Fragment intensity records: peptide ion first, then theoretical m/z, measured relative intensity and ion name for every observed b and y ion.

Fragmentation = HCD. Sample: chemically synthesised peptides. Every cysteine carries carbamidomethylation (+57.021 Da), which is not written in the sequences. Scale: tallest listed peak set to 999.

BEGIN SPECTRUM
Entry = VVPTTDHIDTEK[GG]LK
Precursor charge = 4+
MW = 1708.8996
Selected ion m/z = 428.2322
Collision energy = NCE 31
Product m/z,Relative intensity,assignment
147.113,250,y1
199.144,519,b2
260.197,190,y2
480.772,30,y7^2
502.335,280,y3
504.595,729,y12^3
540.272,40,b10^2
549.301,290,y8^2
606.815,120,y9^2
631.377,160,y4
657.338,390,y10^2
707.862,999,y11^2
732.425,360,y5
756.389,50,y12^2
847.452,809,y6
960.536,250,y7
1097.595,20,y8
1212.622,20,y9
END SPECTRUM

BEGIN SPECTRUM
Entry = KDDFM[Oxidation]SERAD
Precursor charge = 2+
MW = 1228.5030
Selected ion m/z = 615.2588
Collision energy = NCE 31
Product m/z,Relative intensity,assignment
134.045,55,y1
244.129,395,b2
359.156,461,b3
361.183,230,y3
490.226,121,y4
506.225,110,b4
513.221,351,b8^2
548.740,198,b9^2
577.258,571,y5
724.293,373,y6
869.335,66,b7
871.361,538,y7
986.388,637,y8
1101.415,999,y9
END SPECTRUM

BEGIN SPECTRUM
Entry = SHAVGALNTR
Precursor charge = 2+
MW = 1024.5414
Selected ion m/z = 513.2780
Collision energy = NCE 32
Product m/z,Relative intensity,assignment
175.119,40,y1
225.098,899,b2
276.167,10,y2
296.135,500,b3
390.210,20,y3
395.204,90,b4
452.225,20,b5
469.762,160,y9^2
503.294,40,y4
523.262,20,b6
574.331,60,y5
631.352,470,y6
730.421,539,y7
801.458,999,y8
END SPECTRUM

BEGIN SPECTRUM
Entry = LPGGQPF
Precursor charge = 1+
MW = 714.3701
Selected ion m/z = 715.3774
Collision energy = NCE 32
Product m/z,Relative intensity,assignment
166.086,150,y1
211.144,100,b2
263.139,599,y2
325.187,80,b4
453.246,999,b5
602.293,360,y6
END SPECTRUM

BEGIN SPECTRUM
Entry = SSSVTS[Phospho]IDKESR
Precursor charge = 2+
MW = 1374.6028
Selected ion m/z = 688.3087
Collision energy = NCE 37
Product m/z,Relative intensity,assignment
175.071,330,b2
175.119,270,y1
262.103,360,b3
262.151,889,y2
361.172,50,b4
391.194,270,y3
462.219,50,b5
519.289,999,y4
557.761,30,y9^2
601.277,40,y10^2
634.315,789,y5
644.793,30,y11^2
747.400,380,y6
914.398,80,y7
1015.446,80,y8
END SPECTRUM

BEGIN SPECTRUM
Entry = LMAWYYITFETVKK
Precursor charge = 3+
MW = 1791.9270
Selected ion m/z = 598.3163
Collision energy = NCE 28
Product m/z,Relative intensity,assignment
147.113,60,y1
245.132,390,b2
275.208,70,y2
316.169,80,b3
374.276,20,y3
376.221,20,y6^2
426.745,50,y7^2
475.324,80,y4
483.287,30,y8^2
502.248,20,b4
564.819,60,y9^2
604.366,90,y5
646.350,310,y10^2
665.312,50,b5
739.390,270,y11^2
751.435,180,y6
774.909,999,y12^2
828.375,60,b6
840.429,300,y13^2
852.483,460,y7
965.567,260,y8
1128.630,290,y9
1291.693,200,y10
END SPECTRUM

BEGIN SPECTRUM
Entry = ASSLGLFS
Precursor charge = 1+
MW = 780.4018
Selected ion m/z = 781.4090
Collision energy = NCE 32
Product m/z,Relative intensity,assignment
159.076,150,b2
246.108,260,b3
253.118,999,y2
416.214,689,b5
423.224,100,y4
529.298,390,b6
536.308,100,y5
676.366,110,b7
END SPECTRUM

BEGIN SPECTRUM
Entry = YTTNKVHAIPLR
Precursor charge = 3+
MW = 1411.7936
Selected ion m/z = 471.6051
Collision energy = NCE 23
Product m/z,Relative intensity,assignment
175.119,23,y1
193.132,11,y3^2
265.118,230,b2
353.722,80,y6^2
385.256,253,y3
403.256,23,y7^2
422.719,126,b7^2
458.238,172,b8^2
467.303,46,y8^2
498.340,92,y4
514.780,103,b9^2
524.325,103,y9^2
569.377,161,y5
574.849,999,y10^2
625.372,494,y11^2
706.436,57,y6
805.504,23,y7
END SPECTRUM

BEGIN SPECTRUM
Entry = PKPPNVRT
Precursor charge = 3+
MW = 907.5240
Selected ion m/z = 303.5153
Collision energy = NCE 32
Product m/z,Relative intensity,assignment
120.066,50,y1
188.121,20,y3^2
226.155,569,b2
245.143,70,y4^2
267.655,20,b5^2
276.167,509,y2
293.669,170,y5^2
323.208,190,b3
342.195,440,y6^2
375.235,709,y3
406.243,60,y7^2
489.278,500,y4
586.331,999,y5
683.383,340,y6
END SPECTRUM

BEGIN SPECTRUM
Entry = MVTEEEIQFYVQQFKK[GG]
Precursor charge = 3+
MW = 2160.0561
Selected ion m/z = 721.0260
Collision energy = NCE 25
Product m/z,Relative intensity,assignment
231.116,340,b2
261.156,120,y1
389.251,70,y2
536.319,120,y3
601.322,90,y8^2
664.378,120,y4
719.292,80,b6
792.436,270,y5
832.376,80,b7
850.936,120,y12^2
891.505,240,y6
915.457,140,y13^2
965.981,999,y14^2
1015.515,160,y15^2
1054.568,200,y7
1107.503,130,b9
1201.636,150,y8
1270.566,80,b10
END SPECTRUM

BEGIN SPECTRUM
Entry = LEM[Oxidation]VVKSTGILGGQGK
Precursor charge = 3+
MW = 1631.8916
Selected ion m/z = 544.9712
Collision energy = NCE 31
Product m/z,Relative intensity,assignment
147.113,120,y1
204.134,120,y2
243.134,290,b2
280.164,140,y6^2
332.193,30,y3
389.214,150,y4
390.169,140,b3
446.236,999,y5
489.238,110,b4
523.304,140,y11^2
559.320,729,y6
572.838,100,y12^2
588.306,110,b5
622.372,130,y13^2
695.890,460,y14^2
729.425,210,y8
760.411,170,y15^2
830.473,80,y9
917.505,260,y10
961.502,200,b9
1045.600,130,y11
1074.586,80,b10
1144.668,80,y12
END SPECTRUM

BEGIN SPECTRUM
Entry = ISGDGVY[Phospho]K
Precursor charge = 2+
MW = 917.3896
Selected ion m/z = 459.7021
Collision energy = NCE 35
Product m/z,Relative intensity,assignment
147.113,270,y1
201.123,140,b2
258.145,80,b3
390.142,999,y2
403.160,80,y7^2
489.211,90,y3
546.232,460,y4
661.259,70,y5
718.281,280,y6
805.313,549,y7
END SPECTRUM

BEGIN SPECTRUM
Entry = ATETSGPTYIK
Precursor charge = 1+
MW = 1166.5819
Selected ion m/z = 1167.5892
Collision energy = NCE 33
Product m/z,Relative intensity,assignment
147.113,110,y1
173.092,60,b2
260.197,140,y2
302.135,70,b3
403.182,130,b4
423.260,400,y3
490.214,80,b5
524.308,60,y4
547.236,150,b6
621.361,969,y5
678.382,999,y6
745.336,230,b8
765.414,579,y7
866.462,460,y8
908.400,230,b9
995.504,190,y9
1021.484,100,b10
1096.552,60,y10
END SPECTRUM